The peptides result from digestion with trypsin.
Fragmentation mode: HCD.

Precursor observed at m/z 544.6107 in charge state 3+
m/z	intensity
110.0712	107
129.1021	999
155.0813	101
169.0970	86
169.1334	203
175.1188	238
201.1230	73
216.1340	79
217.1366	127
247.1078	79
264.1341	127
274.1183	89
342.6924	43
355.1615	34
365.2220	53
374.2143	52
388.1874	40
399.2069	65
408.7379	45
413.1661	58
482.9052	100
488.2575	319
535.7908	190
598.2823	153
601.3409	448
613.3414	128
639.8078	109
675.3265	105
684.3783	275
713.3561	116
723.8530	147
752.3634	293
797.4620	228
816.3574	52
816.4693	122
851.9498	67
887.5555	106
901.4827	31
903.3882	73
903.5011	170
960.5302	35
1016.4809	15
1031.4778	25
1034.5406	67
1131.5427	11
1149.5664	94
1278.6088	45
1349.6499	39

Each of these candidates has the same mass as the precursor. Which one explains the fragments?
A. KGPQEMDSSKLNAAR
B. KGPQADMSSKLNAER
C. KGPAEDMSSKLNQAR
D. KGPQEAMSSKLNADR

Candidate C.

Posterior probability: 99%
Assigned peaks: 155.0813 [GP internal], 169.0970 [b_2-NH3], 175.1188 [y_1], 216.1340 [SK internal], 355.1615 [GPAE internal], 365.2220 [y_6++], 374.2143 [y_3], 408.7379 [y_7++], 413.1661 [PAED internal], 482.9052 [y_13+++], 488.2575 [y_4], 598.2823 [b_6], 601.3409 [y_5], 639.8078 [y_11++], 675.3265 [y_12++], 723.8530 [y_13++], 752.3634 [y_14++], 816.3574 [b_8], 816.4693 [y_7], 903.3882 [b_9], 903.5011 [y_8], 1031.4778 [b_10], 1034.5406 [y_9], 1149.5664 [y_10], 1278.6088 [y_11], 1349.6499 [y_12]